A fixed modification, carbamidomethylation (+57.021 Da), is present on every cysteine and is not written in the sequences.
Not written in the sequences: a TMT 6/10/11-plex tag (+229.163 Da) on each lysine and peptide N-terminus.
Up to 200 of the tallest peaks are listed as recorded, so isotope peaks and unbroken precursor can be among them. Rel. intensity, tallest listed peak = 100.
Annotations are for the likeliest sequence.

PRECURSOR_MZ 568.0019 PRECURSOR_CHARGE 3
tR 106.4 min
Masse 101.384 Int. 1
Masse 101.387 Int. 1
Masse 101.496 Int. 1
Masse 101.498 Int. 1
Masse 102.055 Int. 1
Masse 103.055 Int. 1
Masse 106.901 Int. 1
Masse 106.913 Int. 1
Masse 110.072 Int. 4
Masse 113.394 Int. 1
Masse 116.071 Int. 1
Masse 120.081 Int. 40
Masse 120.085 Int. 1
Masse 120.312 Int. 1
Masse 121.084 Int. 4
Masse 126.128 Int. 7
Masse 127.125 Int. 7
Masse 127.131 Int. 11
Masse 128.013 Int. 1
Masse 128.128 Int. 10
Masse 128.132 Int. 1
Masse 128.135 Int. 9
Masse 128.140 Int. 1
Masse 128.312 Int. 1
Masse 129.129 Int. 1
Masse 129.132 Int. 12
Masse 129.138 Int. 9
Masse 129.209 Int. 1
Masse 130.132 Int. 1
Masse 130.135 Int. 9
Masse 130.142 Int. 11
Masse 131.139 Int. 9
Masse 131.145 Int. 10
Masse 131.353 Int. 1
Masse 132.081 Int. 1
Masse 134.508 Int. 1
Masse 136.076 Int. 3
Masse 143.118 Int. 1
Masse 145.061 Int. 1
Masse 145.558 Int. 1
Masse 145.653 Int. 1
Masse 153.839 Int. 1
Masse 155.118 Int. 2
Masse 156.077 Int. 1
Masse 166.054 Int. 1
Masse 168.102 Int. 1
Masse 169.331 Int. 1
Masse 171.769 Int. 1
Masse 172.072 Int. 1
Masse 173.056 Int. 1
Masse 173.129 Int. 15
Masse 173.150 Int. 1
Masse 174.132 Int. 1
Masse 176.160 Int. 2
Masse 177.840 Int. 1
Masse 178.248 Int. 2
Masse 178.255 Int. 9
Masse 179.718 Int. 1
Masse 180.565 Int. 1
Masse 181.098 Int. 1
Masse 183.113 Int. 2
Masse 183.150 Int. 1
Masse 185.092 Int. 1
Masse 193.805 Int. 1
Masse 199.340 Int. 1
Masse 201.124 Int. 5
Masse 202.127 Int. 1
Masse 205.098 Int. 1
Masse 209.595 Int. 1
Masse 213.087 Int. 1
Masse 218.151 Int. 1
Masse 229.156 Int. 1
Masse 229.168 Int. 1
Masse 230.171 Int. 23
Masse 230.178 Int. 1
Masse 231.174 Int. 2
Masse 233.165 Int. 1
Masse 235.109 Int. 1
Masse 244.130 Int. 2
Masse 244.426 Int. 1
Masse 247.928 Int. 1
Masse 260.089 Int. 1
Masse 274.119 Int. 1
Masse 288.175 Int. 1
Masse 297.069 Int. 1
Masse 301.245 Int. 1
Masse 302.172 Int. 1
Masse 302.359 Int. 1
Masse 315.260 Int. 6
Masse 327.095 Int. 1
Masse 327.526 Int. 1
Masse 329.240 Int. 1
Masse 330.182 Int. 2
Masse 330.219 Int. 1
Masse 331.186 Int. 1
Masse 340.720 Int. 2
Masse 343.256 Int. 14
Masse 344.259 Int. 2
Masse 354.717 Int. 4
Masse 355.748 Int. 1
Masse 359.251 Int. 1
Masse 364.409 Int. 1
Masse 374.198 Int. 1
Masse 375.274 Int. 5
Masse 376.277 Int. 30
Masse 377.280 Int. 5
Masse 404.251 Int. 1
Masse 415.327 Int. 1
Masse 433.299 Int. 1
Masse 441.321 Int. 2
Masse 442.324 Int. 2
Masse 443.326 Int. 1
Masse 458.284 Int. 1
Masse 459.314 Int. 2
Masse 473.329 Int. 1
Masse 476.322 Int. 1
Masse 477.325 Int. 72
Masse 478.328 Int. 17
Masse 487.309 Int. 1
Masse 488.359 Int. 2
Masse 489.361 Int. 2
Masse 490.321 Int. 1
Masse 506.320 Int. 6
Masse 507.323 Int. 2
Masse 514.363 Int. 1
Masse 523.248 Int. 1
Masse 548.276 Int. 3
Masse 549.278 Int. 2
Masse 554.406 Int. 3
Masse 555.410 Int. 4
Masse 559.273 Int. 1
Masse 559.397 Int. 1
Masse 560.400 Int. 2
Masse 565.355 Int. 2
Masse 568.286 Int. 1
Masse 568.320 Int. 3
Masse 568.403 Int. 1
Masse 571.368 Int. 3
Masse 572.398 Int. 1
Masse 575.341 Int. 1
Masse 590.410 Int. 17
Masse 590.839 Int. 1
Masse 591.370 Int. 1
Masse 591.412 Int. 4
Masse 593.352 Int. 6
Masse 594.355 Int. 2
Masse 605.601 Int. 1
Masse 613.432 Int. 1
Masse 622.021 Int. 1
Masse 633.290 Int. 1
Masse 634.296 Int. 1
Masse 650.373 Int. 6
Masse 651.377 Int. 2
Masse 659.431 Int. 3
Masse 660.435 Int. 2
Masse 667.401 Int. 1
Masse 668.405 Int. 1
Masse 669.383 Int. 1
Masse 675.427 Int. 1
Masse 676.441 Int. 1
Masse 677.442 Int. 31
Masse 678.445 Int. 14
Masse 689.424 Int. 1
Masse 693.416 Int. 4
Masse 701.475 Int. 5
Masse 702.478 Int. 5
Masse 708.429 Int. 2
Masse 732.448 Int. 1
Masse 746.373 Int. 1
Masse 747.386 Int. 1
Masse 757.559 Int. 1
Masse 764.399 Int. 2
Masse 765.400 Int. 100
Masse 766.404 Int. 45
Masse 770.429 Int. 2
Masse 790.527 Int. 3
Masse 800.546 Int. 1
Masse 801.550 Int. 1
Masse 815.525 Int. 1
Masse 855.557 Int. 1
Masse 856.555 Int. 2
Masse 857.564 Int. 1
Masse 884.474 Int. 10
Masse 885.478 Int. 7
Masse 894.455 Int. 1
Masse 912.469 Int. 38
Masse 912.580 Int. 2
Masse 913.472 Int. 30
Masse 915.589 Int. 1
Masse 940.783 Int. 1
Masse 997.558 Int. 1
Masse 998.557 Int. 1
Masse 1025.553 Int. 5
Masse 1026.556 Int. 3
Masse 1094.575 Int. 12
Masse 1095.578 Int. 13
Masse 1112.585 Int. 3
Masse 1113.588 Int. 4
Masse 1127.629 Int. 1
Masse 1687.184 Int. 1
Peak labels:
376.277: y1
477.325: y2
590.410: y3
677.442: y4
790.527: y5
343.256: b1
506.320: b2
593.352: b3
650.373: b4
765.400: b5
912.469: b6
1025.553: b7
1112.585: b8
359.251: y1-NH3
459.314: y2-H2O
572.398: y3-H2O
659.431: y4-H2O
330.219: y4-H2O++
575.341: b3-H2O
747.386: b5-H2O
894.455: b6-H2O
1094.575: b8-H2O
315.260: a1
565.355: a3
884.474: a6
997.558: a7
145.061: int(SG)
173.056: int(GD)
173.129: int(LS-CO)
183.113: int(LS-H2O)
201.124: int(LS)
260.089: int(SGD)
302.172: int(SIT)
120.081: imm(F)
136.076: imm(Y)
230.171: tag ion
126.128: reporter
127.125: reporter
127.131: reporter
128.128: reporter
128.132: reporter
128.135: reporter
128.140: reporter
129.129: reporter
129.132: reporter
129.138: reporter
130.132: reporter
130.135: reporter
130.142: reporter
131.139: reporter
131.145: reporter
121.084: imm(F) iso1
174.132: int(LS-CO) iso1
202.127: int(LS) iso1
231.174: tag ion iso1
344.259: b1 iso1
377.280: y1 iso1
478.328: y2 iso1
507.323: b2 iso1
591.412: y3 iso1
594.355: b3 iso1
651.377: b4 iso1
660.435: y4-H2O iso1
678.445: y4 iso1
766.404: b5 iso1
885.478: a6 iso1
913.472: b6 iso1
998.557: a7 iso1
1026.556: b7 iso1
1095.578: b8-H2O iso1
1113.588: b8 iso1
Sequences that fit:
1) IYSGDFLSITK (99%)
Modified residues: only the fixed ones
Formula: C74[13C]8H130N14[15N]2O22
Theoretical neutral mass: 1700.9755 Da
Explained intensity: 81%
Cleavages seen: 10 of 10
Taxon: Desulfitobacterium hafniense
Precursor neutral mass: 1700.984 Da

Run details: The sample comes from Desulfitobacterium hafniense DCB-2. Experimental condition: strain: DCB-2; material: cells; extract: OFF-Gel peptide fraction; fraction: 05. The proteins were cleaved with trypsin. Spectra were acquired by HCD fragmentation; the instrument was Orbitrap Fusion Lumos.